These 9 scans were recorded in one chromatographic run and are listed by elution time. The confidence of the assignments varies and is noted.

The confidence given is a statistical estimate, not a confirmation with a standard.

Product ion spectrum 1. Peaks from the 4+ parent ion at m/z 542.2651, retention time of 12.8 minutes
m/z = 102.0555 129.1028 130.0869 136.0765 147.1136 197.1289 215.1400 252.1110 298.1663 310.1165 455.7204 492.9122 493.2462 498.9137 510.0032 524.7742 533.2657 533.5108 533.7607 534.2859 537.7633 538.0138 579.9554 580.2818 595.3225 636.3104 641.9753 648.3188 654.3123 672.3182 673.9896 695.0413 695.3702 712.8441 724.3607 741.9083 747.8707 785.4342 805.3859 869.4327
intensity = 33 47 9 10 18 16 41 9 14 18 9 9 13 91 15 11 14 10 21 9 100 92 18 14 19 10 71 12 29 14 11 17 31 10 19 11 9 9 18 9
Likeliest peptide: ELGEKDERVAEGEEYREK
P(correct): 90%
Intensity explained: 76%
Interpreted peaks:
y1: 147.11
y4: 595.32
y4(2+): 298.17
y5: 724.36
y7(2+): 455.72
y12(2+): 747.87
y12(3+): 498.91
y13(2+): 805.39
y14(2+): 869.43
y14(3+): 579.96
y16(3+): 641.98
y17(4+): 510.00
b6: 672.32
b17(3+): 673.99
y1-H2O: 129.10
y1-NH3: 130.09
b6-H2O: 654.31
b12-H2O(2+): 648.32
b13-H2O(2+): 712.84
a1: 102.06
a2: 215.14
prec-H2O(4+): 537.76
prec-NH3(4+): 538.01
imm Y: 136.08

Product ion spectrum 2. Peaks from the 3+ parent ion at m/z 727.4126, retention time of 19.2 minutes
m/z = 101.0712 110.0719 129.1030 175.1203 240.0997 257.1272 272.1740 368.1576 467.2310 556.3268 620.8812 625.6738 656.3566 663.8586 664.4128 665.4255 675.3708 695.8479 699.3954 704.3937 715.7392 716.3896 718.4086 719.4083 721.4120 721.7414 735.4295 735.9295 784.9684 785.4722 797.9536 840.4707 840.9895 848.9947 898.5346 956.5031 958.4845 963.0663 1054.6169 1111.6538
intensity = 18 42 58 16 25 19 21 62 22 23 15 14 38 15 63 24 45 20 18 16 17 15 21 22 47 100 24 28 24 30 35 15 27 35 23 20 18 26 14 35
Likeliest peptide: QQQVQVMVKGPGHVPLGHLK
P(correct): 90%
Intensity explained: 62%
Interpreted peaks:
y6: 664.41
y10: 1054.62
y11: 1111.65
y11(2+): 556.33
y14(2+): 735.43
y15(2+): 784.97
y16(2+): 848.99
y17(2+): 898.53
b2: 257.13
y1-H2O: 129.10
y16-NH3(2+): 840.47
b2-NH3: 240.10
b3-NH3: 368.16
b4-NH3: 467.23
a1: 101.07
prec-H2O(3+): 721.41
prec-NH3(3+): 721.74
imm H: 110.07
y14(2+) M+1: 735.93
y15(2+) M+1: 785.47

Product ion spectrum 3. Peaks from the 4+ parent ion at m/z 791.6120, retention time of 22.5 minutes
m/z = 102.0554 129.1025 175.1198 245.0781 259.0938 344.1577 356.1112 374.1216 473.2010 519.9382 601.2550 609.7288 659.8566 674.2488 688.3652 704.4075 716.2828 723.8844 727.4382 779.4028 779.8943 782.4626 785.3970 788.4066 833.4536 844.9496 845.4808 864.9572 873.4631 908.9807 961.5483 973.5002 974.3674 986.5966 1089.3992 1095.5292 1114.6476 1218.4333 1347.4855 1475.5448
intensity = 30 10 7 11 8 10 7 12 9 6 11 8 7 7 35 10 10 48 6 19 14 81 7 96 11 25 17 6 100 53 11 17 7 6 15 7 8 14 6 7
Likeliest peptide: TGGQEQDEEDEEAGIEAGDEIKEGTGSKVR
P(correct): 99%
Intensity explained: 79%
Interpreted peaks:
y1: 175.12
y7: 704.41
y8: 833.45
y9: 961.55
y12(2+): 659.86
y13(2+): 688.37
y14(2+): 723.88
y15(2+): 788.41
y16(2+): 844.95
y17(2+): 873.46
y18(2+): 908.98
y19(2+): 973.50
y21(2+): 1095.53
b4: 344.16
b5: 473.20
b6: 601.26
b7: 716.28
b9: 974.37
b10: 1089.40
b11: 1218.43
b12: 1347.49
b14: 1475.54
y15-H2O(2+): 779.40
y15-NH3(2+): 779.89
DE internal: 245.08
EE internal: 259.09
DEE-H2O internal: 356.11
DEE internal: 374.12
imm E: 102.06

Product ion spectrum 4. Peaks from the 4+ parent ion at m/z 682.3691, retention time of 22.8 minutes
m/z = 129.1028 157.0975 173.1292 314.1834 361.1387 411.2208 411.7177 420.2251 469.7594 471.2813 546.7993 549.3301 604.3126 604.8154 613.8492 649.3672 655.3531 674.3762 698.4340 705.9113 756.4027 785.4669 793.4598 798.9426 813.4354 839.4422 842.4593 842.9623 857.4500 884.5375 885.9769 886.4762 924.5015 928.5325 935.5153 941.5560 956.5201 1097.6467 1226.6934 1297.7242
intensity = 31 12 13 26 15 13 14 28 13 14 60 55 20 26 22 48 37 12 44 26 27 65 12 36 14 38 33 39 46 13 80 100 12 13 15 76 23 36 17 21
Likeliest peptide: LDRNGVTTVSSGEIAEGVGVSPAQVRK
P(correct): 99%
Intensity explained: 81%
Interpreted peaks:
y6: 698.43
y7: 785.47
y8: 884.54
y9: 941.56
y9(2+): 471.28
y11: 1097.65
y11(2+): 549.33
y12: 1226.69
y12(2+): 613.85
y13: 1297.72
y13(2+): 649.37
y14(2+): 705.91
y16(2+): 798.94
y17(2+): 842.46
y18(2+): 885.98
y19(2+): 935.52
b6: 655.35
b7: 756.40
b8: 857.45
b9: 956.52
y1-H2O: 129.10
b8-H2O: 839.44
b8-H2O(2+): 420.23
b9-H2O(2+): 469.76
GV internal: 157.10
SSGE internal: 361.14
y17(2+) M+1: 842.96
y18(2+) M+1: 886.48

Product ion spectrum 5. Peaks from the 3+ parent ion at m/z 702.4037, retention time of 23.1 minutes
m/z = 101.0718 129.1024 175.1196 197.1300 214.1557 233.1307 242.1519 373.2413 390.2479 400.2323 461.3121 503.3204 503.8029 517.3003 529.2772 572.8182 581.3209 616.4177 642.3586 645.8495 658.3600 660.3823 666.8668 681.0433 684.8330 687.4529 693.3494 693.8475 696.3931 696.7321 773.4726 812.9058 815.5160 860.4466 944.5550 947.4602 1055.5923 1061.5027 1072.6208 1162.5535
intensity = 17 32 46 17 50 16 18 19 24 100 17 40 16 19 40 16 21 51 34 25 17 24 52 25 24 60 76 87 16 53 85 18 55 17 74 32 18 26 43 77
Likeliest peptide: FRDKILPYQEQALLSKR
P(correct): 99%
Intensity explained: 55%
Interpreted peaks:
y1: 175.12
y3: 390.25
y5: 616.42
y6: 687.45
y7: 815.52
y8: 944.56
y9: 1072.62
y11(2+): 666.87
b5: 660.38
b6: 773.47
b8(2+): 517.30
b9(2+): 581.32
b10(2+): 645.85
y9-NH3: 1055.59
y11-NH3(2+): 658.36
b9-NH3(2+): 572.82
prec-H2O(3+): 696.39
prec-NH3(3+): 696.73
RDK internal: 400.23
imm Q: 101.07

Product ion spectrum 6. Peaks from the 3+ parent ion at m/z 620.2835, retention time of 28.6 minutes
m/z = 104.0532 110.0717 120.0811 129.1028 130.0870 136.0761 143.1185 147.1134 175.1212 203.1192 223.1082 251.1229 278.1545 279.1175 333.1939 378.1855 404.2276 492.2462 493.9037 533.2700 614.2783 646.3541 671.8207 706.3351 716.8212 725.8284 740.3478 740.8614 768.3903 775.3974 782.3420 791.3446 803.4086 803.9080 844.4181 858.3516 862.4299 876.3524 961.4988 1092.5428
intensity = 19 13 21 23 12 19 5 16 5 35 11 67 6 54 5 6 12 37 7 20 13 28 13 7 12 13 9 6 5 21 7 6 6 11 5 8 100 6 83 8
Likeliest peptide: ESYHMIDERAFAMMK
P(correct): 90%
Intensity explained: 34%
Interpreted peaks:
y1: 147.11
y2: 278.15
y8(2+): 492.25
y11(2+): 671.82
y12(2+): 740.35
y12(3+): 493.90
b7: 876.35
b12(2+): 725.83
b13(2+): 791.34
y1-H2O: 129.10
y1-NH3: 130.09
b7-H2O: 858.35
b12-H2O(2+): 716.82
b13-H2O(2+): 782.34
prec-H2O(3+): 614.28
imm M: 104.05
imm H: 110.07
imm F: 120.08
imm Y: 136.08

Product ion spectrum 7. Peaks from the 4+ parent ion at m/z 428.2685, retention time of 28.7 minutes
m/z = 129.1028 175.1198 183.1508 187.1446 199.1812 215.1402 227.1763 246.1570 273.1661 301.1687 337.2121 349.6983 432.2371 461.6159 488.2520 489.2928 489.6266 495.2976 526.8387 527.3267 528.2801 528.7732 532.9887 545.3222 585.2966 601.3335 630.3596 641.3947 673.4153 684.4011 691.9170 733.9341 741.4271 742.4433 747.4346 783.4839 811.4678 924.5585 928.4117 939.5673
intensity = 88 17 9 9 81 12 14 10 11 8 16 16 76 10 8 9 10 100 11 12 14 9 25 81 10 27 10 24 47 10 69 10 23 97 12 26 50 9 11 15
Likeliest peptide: IITTERLPIKIWAR
P(correct): 99%
Intensity explained: 66%
Interpreted peaks:
y1: 175.12
y2: 246.16
y3: 432.24
y4: 545.32
y4(2+): 273.17
y5: 673.42
y5(2+): 337.21
y10(2+): 641.39
y11(2+): 691.92
y11(3+): 461.62
y12(2+): 742.44
y12(3+): 495.30
y13(3+): 532.99
b2: 227.18
b8: 924.56
y12-NH3(2+): 733.93
a2: 199.18
IT-CO internal: 187.14
IT internal: 215.14
TTER internal: 488.25

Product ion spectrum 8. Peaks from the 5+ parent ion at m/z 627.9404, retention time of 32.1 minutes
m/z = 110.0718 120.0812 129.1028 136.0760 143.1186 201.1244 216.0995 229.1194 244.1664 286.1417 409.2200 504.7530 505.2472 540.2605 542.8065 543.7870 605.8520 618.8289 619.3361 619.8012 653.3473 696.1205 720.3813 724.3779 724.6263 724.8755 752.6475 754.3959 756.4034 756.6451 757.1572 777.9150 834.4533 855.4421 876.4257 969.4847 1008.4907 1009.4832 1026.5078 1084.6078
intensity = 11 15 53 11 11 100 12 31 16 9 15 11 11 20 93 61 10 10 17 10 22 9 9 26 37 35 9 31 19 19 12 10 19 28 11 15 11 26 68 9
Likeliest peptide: IKDMIIRGGENIYPREIEEFLHTHPK
P(correct): 60%
Interpreted peaks:
y2: 244.17
y5: 619.34
y1-H2O: 129.10
imm H: 110.07
imm F: 120.08
imm Y: 136.08

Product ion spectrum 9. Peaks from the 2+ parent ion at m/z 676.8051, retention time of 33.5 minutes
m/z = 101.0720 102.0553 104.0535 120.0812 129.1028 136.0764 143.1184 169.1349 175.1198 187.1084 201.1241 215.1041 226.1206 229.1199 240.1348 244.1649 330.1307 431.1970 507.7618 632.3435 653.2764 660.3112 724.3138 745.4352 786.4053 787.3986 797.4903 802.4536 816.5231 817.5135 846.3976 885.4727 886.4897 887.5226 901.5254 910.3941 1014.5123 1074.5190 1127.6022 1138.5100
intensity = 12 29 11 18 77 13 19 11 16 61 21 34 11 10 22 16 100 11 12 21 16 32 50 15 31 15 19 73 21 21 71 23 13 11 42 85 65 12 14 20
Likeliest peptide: DVDIWAEM(+15.99)MAR
P(correct): 55%
Not ruled out: DVDIWAEMM(+15.99)AR 40%
Interpreted peaks for the leading candidate:
y1: 175.12
y5: 653.28
y6: 724.31
y7: 910.39
y9: 1138.51
b2: 215.10
b3: 330.13
y6-CH4SO: 660.31
y7-CH4SO: 846.40
a2: 187.11
imm E: 102.06
imm M: 104.05

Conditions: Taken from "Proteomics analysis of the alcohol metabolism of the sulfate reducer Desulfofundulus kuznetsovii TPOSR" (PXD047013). This one is from Desulfofundulus sp. TPOSR. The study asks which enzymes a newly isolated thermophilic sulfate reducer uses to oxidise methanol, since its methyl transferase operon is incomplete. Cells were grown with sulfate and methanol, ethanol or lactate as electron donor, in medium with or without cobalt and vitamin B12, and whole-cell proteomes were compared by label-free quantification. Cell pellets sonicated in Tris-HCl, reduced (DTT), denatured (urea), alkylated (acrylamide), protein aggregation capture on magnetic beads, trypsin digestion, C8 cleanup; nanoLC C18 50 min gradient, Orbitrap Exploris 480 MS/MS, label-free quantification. Conditions of this sample: strain: TPOSR (DSM 110707); genome: GCF_011393055.1; material: cells; treatment: lactate (20 mM) as electron donor; time: mid-exponential phase. Proteins were proteolysed with trypsin. MS instrument: Orbitrap Exploris 480 | fragmentation: HCD.